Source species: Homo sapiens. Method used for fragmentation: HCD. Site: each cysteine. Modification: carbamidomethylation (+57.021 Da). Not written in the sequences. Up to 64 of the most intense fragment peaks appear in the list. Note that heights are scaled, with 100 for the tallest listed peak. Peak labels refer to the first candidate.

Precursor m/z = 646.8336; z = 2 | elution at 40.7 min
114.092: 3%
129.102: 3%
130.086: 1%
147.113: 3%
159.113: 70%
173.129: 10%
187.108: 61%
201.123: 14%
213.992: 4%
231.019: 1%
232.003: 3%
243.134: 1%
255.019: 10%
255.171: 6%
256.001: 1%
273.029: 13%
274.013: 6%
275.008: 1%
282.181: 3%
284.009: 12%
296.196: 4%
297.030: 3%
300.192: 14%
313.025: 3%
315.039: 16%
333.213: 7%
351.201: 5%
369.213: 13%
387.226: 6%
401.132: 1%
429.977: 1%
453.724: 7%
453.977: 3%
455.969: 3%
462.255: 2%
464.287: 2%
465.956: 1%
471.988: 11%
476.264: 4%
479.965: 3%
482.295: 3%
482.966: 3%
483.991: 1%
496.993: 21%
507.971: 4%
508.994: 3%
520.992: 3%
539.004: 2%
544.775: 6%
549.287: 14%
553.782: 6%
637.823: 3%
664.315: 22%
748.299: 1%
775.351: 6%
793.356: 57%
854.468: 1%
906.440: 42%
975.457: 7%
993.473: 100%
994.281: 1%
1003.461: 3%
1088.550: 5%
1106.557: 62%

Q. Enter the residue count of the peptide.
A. Residues: 12.

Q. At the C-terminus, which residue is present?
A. Lysine (K).

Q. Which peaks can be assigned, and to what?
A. y1-H2O 129.102, y1-NH3 130.086, y1 147.113, a2 159.113, int LS-CO 173.129, b2 187.108, int LS 201.123, int LE 243.134, b3-H2O 282.181, b3 300.192, y3 333.213, b4-H2O 369.213, b4 387.226, y8²⁺ 453.724, y4 462.255, b5-H2O 482.295, y10-H2O²⁺ 544.775, y5 549.287, y10²⁺ 553.782, precursor-H2O²⁺ 637.823, y6 664.315, y7-H2O 775.351, y7 793.356, y8 906.440, y9-H2O 975.457, y9 993.473, y10-H2O 1088.550, y10 1106.557

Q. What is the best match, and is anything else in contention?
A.
  SVLSLEDSESVK, probability 99%

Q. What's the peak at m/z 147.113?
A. The peak at m/z 147.113 comes from y1, that is, the last residue (K), charge 1+.

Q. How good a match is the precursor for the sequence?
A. Calculated m/z 646.8326 implies an error of +1.5 ppm.

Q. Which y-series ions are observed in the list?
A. y1, y3, y4, y5, y6, y7, y8, y9 and y10.